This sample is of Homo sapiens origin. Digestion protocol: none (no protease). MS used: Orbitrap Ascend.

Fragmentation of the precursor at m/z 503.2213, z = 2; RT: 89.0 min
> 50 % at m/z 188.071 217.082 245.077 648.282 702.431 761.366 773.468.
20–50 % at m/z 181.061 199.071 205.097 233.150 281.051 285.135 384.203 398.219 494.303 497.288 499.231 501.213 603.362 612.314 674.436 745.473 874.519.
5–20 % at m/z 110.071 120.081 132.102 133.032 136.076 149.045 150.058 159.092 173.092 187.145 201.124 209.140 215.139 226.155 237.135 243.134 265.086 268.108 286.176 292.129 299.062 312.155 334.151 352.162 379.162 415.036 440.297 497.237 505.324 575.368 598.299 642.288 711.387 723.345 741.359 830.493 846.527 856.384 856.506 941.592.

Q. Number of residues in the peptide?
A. The peptide has 8 residues.

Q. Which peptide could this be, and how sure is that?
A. DEIFHVDM
Probability: 99%
Other contenders: none in contention

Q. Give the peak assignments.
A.
150.058,y1
265.086,y2
501.213,y4
648.282,y5
761.366,y6
245.077,b2
642.288,b5
741.359,b6
856.384,b7
723.345,b6-H2O
217.082,a2
352.162,internal HVD
384.203,internal FHV
398.219,internal IFH
497.288,internal IFHV
499.231,internal FHVD
110.071,imm. H
120.081,imm. F

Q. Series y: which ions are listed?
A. y1, y2, y4, y5 and y6.

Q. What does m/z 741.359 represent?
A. m/z 741.359 represents b6, namely the first 6 residues (DEIFHV), charge 1+.